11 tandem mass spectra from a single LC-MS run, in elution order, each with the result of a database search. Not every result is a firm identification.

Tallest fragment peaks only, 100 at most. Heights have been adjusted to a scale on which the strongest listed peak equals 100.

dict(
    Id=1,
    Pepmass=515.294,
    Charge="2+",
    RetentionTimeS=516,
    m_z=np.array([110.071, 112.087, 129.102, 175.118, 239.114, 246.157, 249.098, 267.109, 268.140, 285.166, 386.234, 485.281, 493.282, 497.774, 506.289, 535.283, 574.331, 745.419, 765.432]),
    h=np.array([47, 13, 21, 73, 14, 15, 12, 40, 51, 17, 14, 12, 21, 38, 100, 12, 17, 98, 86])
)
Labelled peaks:
175.118 y(1)+
246.157 y(2)+
535.283 y(5)+
745.419 y(7)+
285.166 b(2)+
506.289 precursor-H2O++
112.087 imm R-NH3
Rank 1: QRPLTSTAR 85%

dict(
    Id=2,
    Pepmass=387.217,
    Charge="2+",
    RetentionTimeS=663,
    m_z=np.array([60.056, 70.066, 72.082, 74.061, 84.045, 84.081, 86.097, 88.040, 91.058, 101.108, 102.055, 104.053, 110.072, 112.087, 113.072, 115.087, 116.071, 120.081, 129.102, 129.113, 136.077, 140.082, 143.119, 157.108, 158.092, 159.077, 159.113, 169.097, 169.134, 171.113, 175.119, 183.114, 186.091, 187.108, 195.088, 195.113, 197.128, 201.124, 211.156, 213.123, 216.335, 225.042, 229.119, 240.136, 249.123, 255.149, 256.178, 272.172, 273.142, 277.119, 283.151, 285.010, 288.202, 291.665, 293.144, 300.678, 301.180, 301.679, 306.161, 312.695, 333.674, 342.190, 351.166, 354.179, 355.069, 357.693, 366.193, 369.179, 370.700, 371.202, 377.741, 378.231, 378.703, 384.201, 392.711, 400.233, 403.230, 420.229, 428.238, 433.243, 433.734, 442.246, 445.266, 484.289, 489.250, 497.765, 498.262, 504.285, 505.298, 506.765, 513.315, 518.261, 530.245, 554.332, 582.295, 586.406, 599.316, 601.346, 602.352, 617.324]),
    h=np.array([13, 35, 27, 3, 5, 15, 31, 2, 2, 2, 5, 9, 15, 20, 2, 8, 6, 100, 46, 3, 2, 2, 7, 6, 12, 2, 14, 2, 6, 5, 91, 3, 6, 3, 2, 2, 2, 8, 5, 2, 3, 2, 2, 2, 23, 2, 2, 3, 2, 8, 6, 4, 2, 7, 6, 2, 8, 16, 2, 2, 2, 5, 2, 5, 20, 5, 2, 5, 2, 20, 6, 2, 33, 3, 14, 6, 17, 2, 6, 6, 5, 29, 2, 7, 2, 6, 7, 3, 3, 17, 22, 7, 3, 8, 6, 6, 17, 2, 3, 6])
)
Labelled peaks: nothing assigned
Rank 1: not identified

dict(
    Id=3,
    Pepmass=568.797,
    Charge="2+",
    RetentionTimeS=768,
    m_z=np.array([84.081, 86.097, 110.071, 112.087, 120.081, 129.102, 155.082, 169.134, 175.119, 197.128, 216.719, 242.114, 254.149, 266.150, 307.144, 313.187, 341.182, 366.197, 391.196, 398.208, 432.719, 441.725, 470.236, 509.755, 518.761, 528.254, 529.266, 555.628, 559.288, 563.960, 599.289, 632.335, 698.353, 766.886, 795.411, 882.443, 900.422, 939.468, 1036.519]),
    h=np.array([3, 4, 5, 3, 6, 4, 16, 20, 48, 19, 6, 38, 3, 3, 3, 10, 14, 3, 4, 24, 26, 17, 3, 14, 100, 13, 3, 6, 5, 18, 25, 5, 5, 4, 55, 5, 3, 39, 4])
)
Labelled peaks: nothing assigned
Rank 1: unknown

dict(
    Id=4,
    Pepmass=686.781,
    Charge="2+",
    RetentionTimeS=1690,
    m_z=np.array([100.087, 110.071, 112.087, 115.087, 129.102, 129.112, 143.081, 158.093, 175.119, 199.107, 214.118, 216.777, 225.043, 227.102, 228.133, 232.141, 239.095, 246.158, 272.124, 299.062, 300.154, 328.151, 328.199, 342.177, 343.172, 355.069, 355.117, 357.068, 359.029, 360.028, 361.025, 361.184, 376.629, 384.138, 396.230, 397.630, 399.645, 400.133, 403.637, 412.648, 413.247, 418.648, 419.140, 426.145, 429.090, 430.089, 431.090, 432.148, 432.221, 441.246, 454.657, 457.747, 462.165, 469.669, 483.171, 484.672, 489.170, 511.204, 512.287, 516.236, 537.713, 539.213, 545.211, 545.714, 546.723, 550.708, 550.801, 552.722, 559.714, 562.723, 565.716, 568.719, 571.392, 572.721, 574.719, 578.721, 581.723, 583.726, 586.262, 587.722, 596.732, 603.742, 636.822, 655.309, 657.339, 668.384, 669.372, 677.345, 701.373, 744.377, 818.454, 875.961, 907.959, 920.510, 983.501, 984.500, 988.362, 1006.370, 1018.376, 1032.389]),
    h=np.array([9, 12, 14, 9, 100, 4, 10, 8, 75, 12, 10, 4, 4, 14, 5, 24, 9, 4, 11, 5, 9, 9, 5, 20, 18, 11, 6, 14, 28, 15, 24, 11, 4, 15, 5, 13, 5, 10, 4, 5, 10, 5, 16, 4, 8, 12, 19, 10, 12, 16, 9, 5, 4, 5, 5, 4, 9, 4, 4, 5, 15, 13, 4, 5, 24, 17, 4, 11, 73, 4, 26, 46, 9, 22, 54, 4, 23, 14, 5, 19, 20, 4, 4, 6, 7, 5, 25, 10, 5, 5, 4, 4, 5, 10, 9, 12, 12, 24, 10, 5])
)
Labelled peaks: nothing assigned
Rank 1: no reliable match

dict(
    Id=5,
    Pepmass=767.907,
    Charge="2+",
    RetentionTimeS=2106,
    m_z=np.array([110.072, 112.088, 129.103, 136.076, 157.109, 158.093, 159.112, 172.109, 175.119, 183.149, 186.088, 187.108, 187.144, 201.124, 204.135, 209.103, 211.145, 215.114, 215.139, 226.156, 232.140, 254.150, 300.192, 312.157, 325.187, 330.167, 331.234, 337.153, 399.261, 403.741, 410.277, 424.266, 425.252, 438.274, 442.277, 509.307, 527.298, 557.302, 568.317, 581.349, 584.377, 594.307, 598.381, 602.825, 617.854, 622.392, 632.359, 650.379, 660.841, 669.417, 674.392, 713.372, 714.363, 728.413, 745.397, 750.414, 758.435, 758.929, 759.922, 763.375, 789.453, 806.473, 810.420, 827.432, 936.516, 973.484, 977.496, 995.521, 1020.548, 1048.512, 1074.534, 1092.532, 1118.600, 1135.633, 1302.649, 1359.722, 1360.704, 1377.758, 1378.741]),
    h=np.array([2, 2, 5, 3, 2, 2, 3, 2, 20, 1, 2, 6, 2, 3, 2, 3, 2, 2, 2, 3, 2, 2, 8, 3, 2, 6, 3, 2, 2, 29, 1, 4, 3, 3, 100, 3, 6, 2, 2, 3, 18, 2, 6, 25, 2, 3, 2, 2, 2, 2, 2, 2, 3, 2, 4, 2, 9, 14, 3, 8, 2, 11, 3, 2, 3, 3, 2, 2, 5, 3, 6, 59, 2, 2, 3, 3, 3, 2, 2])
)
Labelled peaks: nothing assigned
Rank 1: unassigned

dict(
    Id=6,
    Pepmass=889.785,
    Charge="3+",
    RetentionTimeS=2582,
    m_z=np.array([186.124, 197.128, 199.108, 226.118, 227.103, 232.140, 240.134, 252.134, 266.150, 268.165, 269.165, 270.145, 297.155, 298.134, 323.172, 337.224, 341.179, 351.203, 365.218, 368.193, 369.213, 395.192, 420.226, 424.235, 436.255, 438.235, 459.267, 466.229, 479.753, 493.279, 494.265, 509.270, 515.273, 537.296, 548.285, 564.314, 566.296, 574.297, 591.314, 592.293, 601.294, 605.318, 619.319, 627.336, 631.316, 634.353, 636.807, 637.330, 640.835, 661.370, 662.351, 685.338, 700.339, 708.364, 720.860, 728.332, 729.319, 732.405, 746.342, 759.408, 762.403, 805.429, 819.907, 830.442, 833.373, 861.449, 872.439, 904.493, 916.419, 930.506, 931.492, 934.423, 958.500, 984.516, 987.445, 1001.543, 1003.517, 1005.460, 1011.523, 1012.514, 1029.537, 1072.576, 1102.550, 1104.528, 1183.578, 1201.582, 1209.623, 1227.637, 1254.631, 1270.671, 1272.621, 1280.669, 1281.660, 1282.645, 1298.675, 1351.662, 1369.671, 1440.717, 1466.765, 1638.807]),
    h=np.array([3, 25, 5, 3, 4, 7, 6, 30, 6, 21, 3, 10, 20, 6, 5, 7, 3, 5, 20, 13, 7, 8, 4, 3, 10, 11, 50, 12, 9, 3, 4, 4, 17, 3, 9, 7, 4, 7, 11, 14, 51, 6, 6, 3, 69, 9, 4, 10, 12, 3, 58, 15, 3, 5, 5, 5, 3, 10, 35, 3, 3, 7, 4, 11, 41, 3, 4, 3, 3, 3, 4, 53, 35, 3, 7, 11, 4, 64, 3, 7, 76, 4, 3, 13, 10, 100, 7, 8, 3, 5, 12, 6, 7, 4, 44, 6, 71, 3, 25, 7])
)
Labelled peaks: nothing assigned
Rank 1: none found

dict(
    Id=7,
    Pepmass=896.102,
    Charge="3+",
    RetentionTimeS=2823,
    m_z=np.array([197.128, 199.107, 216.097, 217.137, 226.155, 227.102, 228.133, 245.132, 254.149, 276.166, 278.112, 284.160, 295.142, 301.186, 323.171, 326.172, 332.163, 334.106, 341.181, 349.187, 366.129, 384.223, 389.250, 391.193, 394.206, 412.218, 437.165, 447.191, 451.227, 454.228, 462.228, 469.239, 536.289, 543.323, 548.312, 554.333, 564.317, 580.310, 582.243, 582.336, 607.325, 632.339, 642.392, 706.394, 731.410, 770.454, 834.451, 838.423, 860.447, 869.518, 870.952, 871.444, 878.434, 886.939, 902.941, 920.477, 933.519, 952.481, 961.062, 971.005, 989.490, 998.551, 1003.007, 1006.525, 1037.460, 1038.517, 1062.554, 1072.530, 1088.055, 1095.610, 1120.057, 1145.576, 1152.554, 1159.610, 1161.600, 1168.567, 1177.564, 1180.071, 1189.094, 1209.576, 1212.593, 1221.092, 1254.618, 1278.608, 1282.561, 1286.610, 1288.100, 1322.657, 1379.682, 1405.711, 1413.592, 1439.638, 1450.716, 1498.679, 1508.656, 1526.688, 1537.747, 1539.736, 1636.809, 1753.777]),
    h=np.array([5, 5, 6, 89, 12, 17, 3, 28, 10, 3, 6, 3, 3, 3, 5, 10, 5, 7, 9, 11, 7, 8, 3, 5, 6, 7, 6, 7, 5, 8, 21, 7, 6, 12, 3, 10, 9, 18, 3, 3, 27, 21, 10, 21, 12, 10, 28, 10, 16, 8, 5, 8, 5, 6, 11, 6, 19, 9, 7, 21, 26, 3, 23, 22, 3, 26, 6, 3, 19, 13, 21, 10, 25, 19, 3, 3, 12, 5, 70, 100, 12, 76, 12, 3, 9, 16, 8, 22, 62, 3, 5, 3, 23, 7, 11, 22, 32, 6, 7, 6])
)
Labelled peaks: nothing assigned
Rank 1: not identified
A peptide near this m/z would explain some peaks: GPVSAGLGYEEVGIATDR, charge 2, m/z 895.95; its peaks: b(3)+ 254.149, b(4)+ 341.181, y(3)+ 391.193, b(5)+ 412.218, y(4)+ 462.228, b(6)+ 469.239, y(6)+ 632.339, y(8)+ 860.447, y(9)+ 989.490, y(10)+ 1152.554, y(11)+ 1209.576, y(12)+ 1322.657, y(13)+ 1379.682, y(14)+ 1450.716, y(15)+ 1537.747, y(16)+ 1636.809

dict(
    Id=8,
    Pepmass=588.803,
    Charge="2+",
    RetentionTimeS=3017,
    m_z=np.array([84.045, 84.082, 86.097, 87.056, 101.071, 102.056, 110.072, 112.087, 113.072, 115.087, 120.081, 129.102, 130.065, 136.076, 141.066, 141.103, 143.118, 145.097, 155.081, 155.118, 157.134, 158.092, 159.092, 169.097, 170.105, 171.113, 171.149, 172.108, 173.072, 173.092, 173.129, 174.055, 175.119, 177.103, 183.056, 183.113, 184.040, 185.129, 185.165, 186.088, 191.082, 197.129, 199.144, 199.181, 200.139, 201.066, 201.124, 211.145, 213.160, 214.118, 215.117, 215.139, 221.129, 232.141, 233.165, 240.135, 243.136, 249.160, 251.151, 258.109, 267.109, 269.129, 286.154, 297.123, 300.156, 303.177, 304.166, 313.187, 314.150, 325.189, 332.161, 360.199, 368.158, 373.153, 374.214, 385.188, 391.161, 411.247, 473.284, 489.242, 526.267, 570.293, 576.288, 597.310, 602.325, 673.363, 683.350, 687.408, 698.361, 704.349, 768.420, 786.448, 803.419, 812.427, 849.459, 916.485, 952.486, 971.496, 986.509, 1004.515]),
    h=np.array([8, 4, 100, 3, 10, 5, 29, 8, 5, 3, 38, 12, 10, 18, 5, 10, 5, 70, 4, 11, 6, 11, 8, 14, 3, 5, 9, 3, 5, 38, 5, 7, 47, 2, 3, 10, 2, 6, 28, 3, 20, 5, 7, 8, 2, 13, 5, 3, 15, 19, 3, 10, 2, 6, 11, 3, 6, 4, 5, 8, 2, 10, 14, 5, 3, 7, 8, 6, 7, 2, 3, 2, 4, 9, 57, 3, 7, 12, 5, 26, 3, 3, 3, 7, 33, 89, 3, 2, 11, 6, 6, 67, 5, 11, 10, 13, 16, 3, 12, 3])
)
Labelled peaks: nothing assigned
Rank 1: no confident match

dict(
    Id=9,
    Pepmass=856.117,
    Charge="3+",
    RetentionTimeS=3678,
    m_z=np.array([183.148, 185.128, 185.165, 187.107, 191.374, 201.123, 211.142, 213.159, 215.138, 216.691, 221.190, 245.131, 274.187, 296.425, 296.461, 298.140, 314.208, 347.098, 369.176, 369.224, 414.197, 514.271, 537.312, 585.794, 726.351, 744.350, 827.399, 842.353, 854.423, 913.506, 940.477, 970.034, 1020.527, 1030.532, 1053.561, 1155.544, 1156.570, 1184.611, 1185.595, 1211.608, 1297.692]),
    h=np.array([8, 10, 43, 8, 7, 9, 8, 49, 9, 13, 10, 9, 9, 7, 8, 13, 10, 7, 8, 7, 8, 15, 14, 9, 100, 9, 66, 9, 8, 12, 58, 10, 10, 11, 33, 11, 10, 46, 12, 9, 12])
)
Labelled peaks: nothing assigned
Rank 1: no confident match
A peptide near this m/z would explain some peaks: VLTPAEASAEADIIMLLTPDTTHR, charge 3, m/z 855.78; its peaks: b(2)+ 213.159, b(3)+ 314.208, y(4)+ 514.271, y(6)+ 726.351, y(7)+ 827.399, y(10)+ 1184.611, y(11)+ 1297.692

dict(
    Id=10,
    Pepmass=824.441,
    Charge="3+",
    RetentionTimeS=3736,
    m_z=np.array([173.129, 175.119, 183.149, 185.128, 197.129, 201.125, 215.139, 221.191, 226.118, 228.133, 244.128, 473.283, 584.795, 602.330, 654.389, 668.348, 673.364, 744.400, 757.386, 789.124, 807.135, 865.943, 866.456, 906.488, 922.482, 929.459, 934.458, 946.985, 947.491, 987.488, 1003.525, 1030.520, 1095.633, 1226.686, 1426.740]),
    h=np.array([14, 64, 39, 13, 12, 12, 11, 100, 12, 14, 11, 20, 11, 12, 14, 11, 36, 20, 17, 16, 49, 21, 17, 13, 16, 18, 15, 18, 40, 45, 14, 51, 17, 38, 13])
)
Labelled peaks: nothing assigned
Rank 1: unidentified

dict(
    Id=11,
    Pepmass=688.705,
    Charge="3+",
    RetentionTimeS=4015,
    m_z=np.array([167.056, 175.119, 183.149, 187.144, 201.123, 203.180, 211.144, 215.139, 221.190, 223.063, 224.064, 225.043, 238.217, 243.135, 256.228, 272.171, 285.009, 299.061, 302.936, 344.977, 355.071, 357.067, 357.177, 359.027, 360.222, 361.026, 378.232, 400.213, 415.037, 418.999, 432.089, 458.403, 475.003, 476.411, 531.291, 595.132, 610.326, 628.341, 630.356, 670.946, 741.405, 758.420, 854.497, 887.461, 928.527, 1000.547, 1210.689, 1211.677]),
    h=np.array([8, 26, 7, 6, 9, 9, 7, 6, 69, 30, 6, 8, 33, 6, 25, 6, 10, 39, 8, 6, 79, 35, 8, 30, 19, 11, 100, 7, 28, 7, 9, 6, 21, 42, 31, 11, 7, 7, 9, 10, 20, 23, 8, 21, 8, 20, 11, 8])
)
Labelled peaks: nothing assigned
Rank 1: no confident match
A peptide near this m/z would explain some peaks: ISALNEILPILEQVVQER, charge 3, m/z 688.73; its peaks: y(1)+ 175.119, b(2)+ 201.123, y(4)+ 531.291, y(5)+ 630.356, y(6)+ 758.420, b(8)+ 854.497, y(7)+ 887.461, y(8)+ 1000.547

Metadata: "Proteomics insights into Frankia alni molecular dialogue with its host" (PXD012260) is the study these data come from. The sample originates from Frankia alni ACN14a. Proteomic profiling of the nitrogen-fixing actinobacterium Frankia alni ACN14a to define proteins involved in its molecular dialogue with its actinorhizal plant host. Sample conditions: strain: ACN14a. Digestion of the proteins employed trypsin. Acquired on Q Exactive.